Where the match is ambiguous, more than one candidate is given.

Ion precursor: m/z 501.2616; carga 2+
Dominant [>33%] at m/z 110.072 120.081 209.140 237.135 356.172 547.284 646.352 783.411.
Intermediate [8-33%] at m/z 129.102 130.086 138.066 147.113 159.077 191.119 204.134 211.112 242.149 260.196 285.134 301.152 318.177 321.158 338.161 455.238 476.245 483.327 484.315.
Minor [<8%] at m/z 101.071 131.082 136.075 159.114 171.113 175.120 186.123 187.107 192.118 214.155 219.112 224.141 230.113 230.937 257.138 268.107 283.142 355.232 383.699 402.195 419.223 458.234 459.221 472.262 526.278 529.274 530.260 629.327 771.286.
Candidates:
1. AFHVAGTNGK, 99%
Calculated mass: 1000.5090 Da; Error: -0.4 ppm; Explained intensity: 86%; Bond coverage: 8 of 9; Protein's organism: Bacillus subtilis; Measured neutral mass: 1000.509 Da
Interpreted peaks:
y1	147.113
y2	204.134
y3	318.177
y4	419.223
y5	476.245
y6	547.284
y7	646.352
y8	783.411
b2	219.112
b3	356.172
b4	455.238
b5	526.278
y1-H2O	129.102
y1-NH3	130.086
y2-H2O	186.123
y2-NH3	187.107
y3-NH3	301.152
y4-NH3	402.195
y5-H2O	458.234
y5-NH3	459.221
y5-NH3++	230.113
y6-H2O	529.274
y6-NH3	530.260
y7-NH3	629.327
y8-NH3++	383.699
b3-H2O	338.161
a2	191.119
int. GT-CO	131.082
int. GT	159.077
int. VA	171.113
int. HV-CO	209.140
int. HV	237.135
int. FH-CO	257.138
int. FH	285.134
imm(H)	110.072
imm(F)	120.081

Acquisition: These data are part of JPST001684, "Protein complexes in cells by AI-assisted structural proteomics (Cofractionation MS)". The sample was obtained from Bacillus subtilis subsp. subtilis str. 168. The sample: strain: 168. The digesting enzyme was trypsin. Source instrument: Q Exactive.